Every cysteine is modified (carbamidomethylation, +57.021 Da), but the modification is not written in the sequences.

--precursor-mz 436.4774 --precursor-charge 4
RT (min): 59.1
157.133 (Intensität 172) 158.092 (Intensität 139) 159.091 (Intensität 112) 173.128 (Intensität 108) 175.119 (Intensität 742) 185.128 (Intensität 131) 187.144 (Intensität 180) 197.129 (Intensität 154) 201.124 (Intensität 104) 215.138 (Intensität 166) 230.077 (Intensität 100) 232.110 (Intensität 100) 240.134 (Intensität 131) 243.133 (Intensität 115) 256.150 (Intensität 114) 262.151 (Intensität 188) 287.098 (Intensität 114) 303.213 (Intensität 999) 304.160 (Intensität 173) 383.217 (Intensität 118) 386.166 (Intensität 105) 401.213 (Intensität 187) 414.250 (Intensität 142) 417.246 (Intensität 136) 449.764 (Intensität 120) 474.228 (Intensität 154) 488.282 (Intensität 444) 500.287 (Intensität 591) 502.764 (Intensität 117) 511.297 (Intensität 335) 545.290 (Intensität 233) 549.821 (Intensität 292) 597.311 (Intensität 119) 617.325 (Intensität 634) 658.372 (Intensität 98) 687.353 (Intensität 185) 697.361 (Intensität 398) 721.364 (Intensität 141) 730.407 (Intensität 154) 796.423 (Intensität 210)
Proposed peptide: DNGVCVVTLNRPDKR
ID confidence: high
Alternatives: nothing close
Modified residues: only the fixed ones | Formula: C71H123N25O24S | Theoretical neutral mass: 1741.8894 Da | Matched intensity: 38% | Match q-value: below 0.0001 | Organism: Ruegeria pomeroyi | Measured neutral mass: 1741.880 Da | Order not shown by the fragments: D1-N2, C5-V6, L9-D13
Explained peaks: y1 +R (175.119), y2 +K (303.213), y7^2 (449.764), y8^2 +T (500.287), y9^2 +V (549.821), b2 +DN (230.077), b3 +G (287.098), b4 +V (386.166), y1-NH3 (158.092), y3-NH3 (401.213)

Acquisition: Organisms in this study: Alteromonas macleodii and Ruegeria pomeroyi DSS-3. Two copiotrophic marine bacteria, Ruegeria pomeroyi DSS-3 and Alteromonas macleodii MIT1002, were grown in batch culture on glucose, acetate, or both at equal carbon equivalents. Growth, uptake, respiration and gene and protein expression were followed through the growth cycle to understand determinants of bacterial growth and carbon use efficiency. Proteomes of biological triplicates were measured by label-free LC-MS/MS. Sample details: strain: DSS-3; material: cells; medium: acetate. Proteins were cut into peptides with trypsin. The instrument used was Orbitrap Fusion.